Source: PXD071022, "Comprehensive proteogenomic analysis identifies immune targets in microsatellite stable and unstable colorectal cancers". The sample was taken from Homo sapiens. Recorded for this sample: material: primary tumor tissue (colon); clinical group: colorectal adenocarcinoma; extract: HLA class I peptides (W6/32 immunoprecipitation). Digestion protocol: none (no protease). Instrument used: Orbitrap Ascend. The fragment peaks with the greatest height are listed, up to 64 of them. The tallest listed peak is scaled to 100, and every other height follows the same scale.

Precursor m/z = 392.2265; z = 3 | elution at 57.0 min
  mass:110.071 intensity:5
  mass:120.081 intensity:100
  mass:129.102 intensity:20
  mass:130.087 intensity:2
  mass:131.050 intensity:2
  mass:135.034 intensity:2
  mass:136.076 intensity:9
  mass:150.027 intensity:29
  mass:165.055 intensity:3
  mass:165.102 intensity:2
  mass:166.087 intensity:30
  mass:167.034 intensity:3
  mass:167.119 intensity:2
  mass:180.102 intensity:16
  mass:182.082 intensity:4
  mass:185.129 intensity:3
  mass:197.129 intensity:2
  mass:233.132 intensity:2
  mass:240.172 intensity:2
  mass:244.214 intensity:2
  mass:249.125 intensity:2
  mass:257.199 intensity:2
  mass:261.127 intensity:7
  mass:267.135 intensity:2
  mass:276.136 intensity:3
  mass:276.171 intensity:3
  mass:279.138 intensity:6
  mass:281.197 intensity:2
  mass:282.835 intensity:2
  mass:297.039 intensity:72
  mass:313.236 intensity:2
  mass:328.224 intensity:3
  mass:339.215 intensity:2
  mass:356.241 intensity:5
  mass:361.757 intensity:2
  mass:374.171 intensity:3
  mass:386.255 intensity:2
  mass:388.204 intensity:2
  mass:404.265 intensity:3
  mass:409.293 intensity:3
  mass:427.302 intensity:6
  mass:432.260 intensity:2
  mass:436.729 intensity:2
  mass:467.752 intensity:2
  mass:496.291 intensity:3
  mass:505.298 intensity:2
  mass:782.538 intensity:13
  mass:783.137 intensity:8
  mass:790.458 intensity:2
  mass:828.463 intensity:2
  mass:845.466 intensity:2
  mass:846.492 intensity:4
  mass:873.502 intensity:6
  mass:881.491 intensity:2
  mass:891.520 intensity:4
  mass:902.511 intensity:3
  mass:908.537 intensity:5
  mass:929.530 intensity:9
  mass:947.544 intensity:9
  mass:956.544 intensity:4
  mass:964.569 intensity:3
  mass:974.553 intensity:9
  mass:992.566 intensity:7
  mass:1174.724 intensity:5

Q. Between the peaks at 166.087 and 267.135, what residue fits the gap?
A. The interval measures 101.048 and matches threonine (T), residue mass 101.048.

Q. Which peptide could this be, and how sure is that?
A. KKFKFQTTF
Certainty: near certain, 99%

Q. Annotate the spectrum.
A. immonium F = 120.081; b(2)^2 = 129.102; y(1) = 166.087; b(2)-17 = 240.172; y(2)-18 = 249.125; b(2) = 257.199; y(2) = 267.135; b(3)-18 = 386.255; b(3) = 404.265; b(8)-18^2 = 496.291; b(8)^2 = 505.298; b(6)-17 = 790.458; b(7) = 908.537; b(8)-17 = 992.566

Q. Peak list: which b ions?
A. b2, b3, b7 and b8.

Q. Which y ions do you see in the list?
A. y1 and y2.

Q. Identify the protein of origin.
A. Early estrogen-induced gene 1 protein (EEIG1, Q5T9C2), residues 8 to 16.

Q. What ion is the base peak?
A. The ion immonium F accounts for m/z 120.081: the immonium ion of phenylalanine.